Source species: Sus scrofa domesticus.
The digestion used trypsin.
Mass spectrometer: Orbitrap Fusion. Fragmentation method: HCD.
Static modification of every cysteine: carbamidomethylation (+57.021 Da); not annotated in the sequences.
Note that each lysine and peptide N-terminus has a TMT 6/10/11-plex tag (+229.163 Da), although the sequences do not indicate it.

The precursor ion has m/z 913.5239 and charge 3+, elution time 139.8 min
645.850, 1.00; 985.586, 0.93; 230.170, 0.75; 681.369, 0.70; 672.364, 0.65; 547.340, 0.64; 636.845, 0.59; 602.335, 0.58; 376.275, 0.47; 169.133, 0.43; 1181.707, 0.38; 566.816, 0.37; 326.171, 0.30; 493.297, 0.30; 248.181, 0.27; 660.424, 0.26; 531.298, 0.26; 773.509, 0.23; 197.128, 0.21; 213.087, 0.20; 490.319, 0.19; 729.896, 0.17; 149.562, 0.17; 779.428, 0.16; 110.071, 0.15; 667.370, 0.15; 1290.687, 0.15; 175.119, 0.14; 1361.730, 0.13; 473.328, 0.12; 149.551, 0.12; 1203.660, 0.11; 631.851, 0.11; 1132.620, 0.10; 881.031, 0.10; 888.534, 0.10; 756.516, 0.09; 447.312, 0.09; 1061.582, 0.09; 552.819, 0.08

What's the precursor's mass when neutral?
2737.550 Da [(m/z − 1.00728) × 3].

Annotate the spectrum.
mz,ion
376.28,y1
490.32,y2
547.34,y3
660.42,y4
773.51,y5
888.53,y6
985.59,y7
493.30,y7++
1181.71,y9
1061.58,b5
531.30,b5++
1132.62,b6
566.82,b6++
1203.66,b7
602.34,b7++
1290.69,b8
645.85,b8++
1361.73,b9
681.37,b9++
729.90,b10++
779.43,b11++
636.85,b8-H2O++
672.36,b9-H2O++
169.13,internal PV-CO
197.13,internal PV
213.09,internal PD
326.17,internal PDL
230.17,tag ion

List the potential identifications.
KEESEAASAPVPVPDLLGNK (99%)

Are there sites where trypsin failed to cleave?
The missed-cleavage count is 1, with no cut after K1.

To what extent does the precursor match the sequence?
Compared with the calculated m/z (913.5230), the error amounts to +1.0 ppm.